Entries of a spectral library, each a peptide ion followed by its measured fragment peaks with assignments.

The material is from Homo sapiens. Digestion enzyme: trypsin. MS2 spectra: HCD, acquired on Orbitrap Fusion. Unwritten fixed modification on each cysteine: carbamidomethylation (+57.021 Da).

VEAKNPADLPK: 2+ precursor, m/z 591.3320
110.071 (27)
120.081 (16)
129.102 (85) "y1-18"
130.086 (19) "y1-17"
136.075 (29)
147.112 (46) "y1"
173.409 (100)
173.418 (17)
175.119 (23)
201.123 (19) "a2"
229.118 (18) "b2"
244.165 (23) "y2"
278.153 (27)
348.166 (20)
357.249 (17) "y3"
477.273 (30) "y9^2"
542.296 (15) "b5"
563.314 (14)
582.252 (16)
585.597 (13)
588.310 (13)
608.473 (14)
613.811 (14)
618.478 (12)
640.363 (26) "y6"
691.342 (14)
703.405 (15)
754.406 (35) "y7"
756.333 (12)
825.406 (18) "b8"
832.407 (19)
833.404 (37)
903.465 (21)
924.459 (34)
938.494 (14) "b9"
953.533 (26) "y9"
982.494 (17)
1034.506 (18)
1035.491 (13)
1052.512 (22)
Estimated probability: 99%